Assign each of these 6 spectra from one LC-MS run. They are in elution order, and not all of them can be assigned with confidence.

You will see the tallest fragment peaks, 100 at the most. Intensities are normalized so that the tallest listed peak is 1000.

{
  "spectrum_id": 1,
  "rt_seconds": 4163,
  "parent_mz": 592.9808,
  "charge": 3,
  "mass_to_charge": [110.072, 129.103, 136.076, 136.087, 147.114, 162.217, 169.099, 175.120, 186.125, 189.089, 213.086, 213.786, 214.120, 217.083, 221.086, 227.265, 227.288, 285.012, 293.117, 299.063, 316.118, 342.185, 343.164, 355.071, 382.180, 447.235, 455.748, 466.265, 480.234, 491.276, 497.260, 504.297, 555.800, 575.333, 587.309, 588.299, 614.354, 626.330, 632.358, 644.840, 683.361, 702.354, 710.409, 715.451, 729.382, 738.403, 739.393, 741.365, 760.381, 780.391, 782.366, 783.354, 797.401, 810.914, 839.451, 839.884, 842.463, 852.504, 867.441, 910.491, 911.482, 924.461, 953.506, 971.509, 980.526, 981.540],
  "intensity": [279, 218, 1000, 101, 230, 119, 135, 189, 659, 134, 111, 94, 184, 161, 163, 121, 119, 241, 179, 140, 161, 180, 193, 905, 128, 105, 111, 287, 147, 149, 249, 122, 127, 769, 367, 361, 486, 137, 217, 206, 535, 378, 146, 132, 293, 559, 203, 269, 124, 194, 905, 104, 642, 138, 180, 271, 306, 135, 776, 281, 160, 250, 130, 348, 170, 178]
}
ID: RAYIAYELNSVQH[Carbamidomethyl]R [leaning]
Peak identities: imm H at 110.072, imm Y at 136.076, y1 at 175.120, y5²⁺ at 342.185, y7-NH3²⁺ at 447.235, y7²⁺ at 455.748, y3-NH3 at 480.234, y3 at 497.260, b4 at 504.297, b5 at 575.333, p-NH3³⁺ at 587.309, y5 at 683.361, b6 at 738.403, y6 at 797.401, y13²⁺ at 810.914, a7 at 839.451, b7 at 867.441, y7 at 910.491, b8 at 980.526

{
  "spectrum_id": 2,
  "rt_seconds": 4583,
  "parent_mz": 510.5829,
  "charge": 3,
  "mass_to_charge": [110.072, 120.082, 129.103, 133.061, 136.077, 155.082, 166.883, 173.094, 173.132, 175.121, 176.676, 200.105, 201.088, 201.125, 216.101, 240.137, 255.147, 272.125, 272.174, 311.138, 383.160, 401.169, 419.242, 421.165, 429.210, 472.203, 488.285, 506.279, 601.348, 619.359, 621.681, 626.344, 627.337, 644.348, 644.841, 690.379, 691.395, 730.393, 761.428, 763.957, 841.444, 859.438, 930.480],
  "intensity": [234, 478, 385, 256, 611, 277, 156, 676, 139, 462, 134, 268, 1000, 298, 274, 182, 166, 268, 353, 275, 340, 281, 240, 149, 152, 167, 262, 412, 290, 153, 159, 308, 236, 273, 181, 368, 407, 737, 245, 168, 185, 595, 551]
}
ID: AEAEAQAEE[Dehydrated]LSFPR [fairly confident]
Modified residues: dehydration on E9
Intensity explained: 56%
Peak identities: imm F at 120.082, a2 at 173.094, y1 at 175.121, int. AQ at 200.105, b2 at 201.088, int. LS at 201.125, y2-NH3 at 255.147, b3 at 272.125, y2 at 272.174, b4-H2O at 383.160, b4 at 401.169, y3 at 419.242, b5 at 472.203, y4 at 506.279, y5-H2O at 601.348, y5 at 619.359, y6 at 730.393, y7 at 859.438, y8 at 930.480

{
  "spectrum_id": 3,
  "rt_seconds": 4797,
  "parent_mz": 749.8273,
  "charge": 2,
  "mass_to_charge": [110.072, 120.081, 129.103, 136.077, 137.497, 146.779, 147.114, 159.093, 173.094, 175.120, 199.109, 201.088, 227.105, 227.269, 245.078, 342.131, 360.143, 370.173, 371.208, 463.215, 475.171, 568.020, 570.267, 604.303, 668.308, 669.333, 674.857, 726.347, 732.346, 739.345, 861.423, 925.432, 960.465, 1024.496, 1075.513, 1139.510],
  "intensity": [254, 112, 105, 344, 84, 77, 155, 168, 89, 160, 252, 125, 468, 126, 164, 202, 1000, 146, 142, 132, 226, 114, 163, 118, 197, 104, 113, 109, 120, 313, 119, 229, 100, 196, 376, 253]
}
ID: HM[Oxidation]FHVAWVDPED [leaning]; HMFH[Oxidation]VAWVDPED [doubtful]; H[Oxidation]MFHVAWVDPED [doubtful]
Peak identities, taking the likeliest candidate: imm H at 110.072, imm F at 120.081, imm W at 159.093, int. PE-CO at 199.109, int. PE at 227.105, y2-H2O at 245.078, y3-H2O at 342.131, y3 at 360.143, b6²⁺ at 370.173, b7²⁺ at 463.215, y4 at 475.171, b9²⁺ at 570.267, b5-CH4SO at 604.303, b5 at 668.308, b6 at 739.345, b7-CH4SO at 861.423, b7 at 925.432, b8 at 1024.496, b9 at 1139.510

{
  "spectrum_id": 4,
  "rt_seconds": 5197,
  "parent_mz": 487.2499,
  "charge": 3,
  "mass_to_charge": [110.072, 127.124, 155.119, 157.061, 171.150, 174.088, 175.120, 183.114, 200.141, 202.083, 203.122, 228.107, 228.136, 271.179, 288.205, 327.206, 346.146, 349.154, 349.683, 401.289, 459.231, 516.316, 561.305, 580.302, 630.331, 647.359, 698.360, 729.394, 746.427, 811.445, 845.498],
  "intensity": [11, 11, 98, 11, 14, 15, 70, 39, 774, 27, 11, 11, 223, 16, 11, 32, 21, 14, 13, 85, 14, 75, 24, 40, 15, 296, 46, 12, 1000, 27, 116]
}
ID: NSVSNFLHSLE[Carbamidomethyl]R [doubtful]
Peak identities: imm H at 110.072, a2 at 174.088, y1 at 175.120, b2 at 202.083, y5²⁺ at 349.683, y4 at 561.305, y9²⁺ at 580.302, y5 at 698.360, y6 at 811.445

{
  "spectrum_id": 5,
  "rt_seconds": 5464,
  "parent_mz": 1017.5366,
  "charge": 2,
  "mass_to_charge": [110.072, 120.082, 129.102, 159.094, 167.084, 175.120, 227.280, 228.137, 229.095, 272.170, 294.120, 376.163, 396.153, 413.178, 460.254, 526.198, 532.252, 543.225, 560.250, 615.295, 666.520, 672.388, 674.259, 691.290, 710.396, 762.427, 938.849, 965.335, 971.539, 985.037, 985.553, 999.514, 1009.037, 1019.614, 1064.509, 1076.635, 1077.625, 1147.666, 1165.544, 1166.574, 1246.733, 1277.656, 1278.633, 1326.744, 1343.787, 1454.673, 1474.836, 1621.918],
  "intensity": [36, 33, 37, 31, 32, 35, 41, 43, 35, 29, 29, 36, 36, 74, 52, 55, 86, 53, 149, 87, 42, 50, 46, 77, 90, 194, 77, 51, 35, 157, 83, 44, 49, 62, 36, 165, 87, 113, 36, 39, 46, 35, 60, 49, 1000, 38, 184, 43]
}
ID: PSNNFMPVAGPLVHLSTPR [confident]
Modified residues: none
Intensity explained: 68%
Peak identities: imm H at 110.072, imm F at 120.082, b2-H2O at 167.084, y1 at 175.120, int. VAG at 228.137, int. NN at 229.095, y2 at 272.170, int. NNF at 376.163, b4-NH3 at 396.153, b4 at 413.178, y4 at 460.254, a5 at 532.252, b5-NH3 at 543.225, b5 at 560.250, y13²⁺ at 672.388, b6-NH3 at 674.259, b6 at 691.290, y6 at 710.396, p-NH3²⁺ at 1009.037, y9 at 1019.614, y10 at 1076.635, y11 at 1147.666, y12 at 1246.733, y13-NH3 at 1326.744, y13 at 1343.787, y14 at 1474.836, y15 at 1621.918

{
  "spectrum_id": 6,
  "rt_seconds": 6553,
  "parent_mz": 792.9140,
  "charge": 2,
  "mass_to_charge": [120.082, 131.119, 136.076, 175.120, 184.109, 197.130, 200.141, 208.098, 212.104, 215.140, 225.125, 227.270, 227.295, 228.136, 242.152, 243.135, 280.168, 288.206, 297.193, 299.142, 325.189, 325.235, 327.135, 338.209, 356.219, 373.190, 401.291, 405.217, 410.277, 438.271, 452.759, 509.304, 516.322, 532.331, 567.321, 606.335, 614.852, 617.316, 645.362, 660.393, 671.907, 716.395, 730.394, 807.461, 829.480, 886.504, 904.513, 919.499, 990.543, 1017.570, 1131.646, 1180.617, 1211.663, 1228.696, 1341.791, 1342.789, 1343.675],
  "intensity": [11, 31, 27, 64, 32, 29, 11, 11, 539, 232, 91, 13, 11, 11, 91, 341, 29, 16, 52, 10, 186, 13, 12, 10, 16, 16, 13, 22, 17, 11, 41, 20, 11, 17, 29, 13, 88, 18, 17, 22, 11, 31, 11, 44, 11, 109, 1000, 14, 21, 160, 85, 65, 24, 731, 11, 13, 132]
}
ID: LQYYMGLAEELVR [fairly confident]
Modified residues: none
Intensity explained: 14%
Peak identities: imm Y at 136.076, y1 at 175.120, b2-NH3 at 225.125, b2 at 242.152, b3 at 405.217, y4 at 516.322, y5 at 645.362, y6 at 716.395, y7 at 829.480, y8 at 886.504, y10 at 1180.617, y11 at 1343.675

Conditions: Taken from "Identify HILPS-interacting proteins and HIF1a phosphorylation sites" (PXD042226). Species sampled: Homo sapiens. The sample: material: RNA pull-down eluate; treatment: bait: biotinylated antisense HILPS RNA (control). Proteolysis was carried out with trypsin. The fragmentation method was HCD, and the measurements were made on Q Exactive.